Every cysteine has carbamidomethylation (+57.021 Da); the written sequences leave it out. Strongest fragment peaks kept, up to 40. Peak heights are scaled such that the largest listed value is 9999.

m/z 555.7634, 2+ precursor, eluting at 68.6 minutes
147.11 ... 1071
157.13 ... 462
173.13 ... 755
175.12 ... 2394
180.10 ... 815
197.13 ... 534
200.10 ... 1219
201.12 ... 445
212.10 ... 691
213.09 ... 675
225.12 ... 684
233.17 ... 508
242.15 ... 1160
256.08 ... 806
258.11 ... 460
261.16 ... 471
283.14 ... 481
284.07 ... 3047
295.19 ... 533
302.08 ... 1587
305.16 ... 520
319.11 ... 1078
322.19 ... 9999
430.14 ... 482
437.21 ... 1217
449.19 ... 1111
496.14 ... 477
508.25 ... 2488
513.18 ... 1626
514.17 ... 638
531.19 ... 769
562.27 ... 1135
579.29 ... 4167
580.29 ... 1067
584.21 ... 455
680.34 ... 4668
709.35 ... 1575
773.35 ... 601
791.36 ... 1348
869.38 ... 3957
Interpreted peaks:
y1: 175.12
y3: 449.19
y4: 562.27
y5: 709.35
y6: 869.38
b2: 242.15
b2-NH3: 225.12
Rank 1: LQCFLCNR
Estimated probability: 99%
Modified residues: only the fixed ones; Molecular formula: C46H75N15O13S2; Theoretical neutral mass: 1109.5110 Da; Matched intensity: 21%; Protein match: UPAR/Ly6 domain-containing protein (Gm9513, A0ABK0LEM8); Protein positions: 22-29; Protein's organism: Rattus norvegicus; Measured neutral mass: 1109.512 Da

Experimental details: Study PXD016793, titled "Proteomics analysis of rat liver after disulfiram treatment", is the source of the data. Sample organism: Rattus norvegicus. For digestion, trypsin was used. Instrument = Q Exactive; fragmentation = HCD.